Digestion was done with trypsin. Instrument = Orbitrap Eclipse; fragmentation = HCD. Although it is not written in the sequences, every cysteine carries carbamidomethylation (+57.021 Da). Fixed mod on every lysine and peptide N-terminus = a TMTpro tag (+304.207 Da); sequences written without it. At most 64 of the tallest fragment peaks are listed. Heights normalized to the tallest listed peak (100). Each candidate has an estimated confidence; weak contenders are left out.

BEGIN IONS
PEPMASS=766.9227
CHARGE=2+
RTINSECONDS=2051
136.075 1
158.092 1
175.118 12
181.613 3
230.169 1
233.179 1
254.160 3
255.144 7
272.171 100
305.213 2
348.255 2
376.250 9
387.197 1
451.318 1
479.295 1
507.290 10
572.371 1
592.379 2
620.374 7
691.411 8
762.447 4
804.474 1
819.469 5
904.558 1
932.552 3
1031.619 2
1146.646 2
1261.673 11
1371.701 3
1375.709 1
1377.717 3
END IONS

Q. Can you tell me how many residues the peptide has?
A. Length: 12 residues.

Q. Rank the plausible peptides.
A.
1) AMIAAGLVDDPR, probability 0.99

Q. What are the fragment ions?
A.
ion	m/z
y1-NH3+	158.09
y1+	175.12
y2-H2O+	254.16
y2-NH3+	255.14
y2+	272.17
cleaved tag	305.21
a1+	348.26
b1+	376.25
y3+	387.20
a2+	479.30
b2+	507.29
a3+	592.38
b3+	620.37
b4+	691.41
b5+	762.45
b6+	819.47
a7+	904.56
b7+	932.55
b8+	1031.62
b9+	1146.65
b10+	1261.67

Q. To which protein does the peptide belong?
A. Heat shock protein 75 kDa, mitochondrial (TRAP1, Q12931), residues 676 to 687.

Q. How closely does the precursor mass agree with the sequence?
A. Using the theoretical m/z of 766.9249, one obtains an error of -2.9 ppm.

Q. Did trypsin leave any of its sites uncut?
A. Zero.

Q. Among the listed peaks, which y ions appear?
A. y1, y2 and y3.